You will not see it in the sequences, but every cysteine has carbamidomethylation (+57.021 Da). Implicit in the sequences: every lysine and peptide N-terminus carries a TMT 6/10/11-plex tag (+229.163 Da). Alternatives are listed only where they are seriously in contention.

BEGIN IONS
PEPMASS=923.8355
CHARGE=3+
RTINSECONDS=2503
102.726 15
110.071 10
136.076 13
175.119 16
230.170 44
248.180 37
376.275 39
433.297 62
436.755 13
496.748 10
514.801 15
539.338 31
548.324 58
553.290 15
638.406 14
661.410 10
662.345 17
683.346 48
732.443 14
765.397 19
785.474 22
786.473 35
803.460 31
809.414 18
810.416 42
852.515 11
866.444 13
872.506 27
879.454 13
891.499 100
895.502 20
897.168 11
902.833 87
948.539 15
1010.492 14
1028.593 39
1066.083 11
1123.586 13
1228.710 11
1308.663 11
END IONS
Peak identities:
136.08	imm Y
230.17	tag ion
376.28	y1
433.30	y2
765.40	b5
866.44	b6
1010.49	b8
1123.59	b9
1308.66	b11
Interpretation: YTEAATGSLGQGLSIGVGM[Oxidation]AINGK - 90%
Calculated monoisotopic mass: 2768.4784 Da
Matched intensity: 22%
Bonds covered: 7 of 23

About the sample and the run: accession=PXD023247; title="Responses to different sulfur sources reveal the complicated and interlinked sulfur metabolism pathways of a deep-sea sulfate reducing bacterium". The sample is from Oceanidesulfovibrio marinus. The sample: run type: fraction series; strain: CS1; material: cells. The digest was prepared with trypsin. Tandem mass spectra were obtained on Q Exactive Plus by means of HCD fragmentation.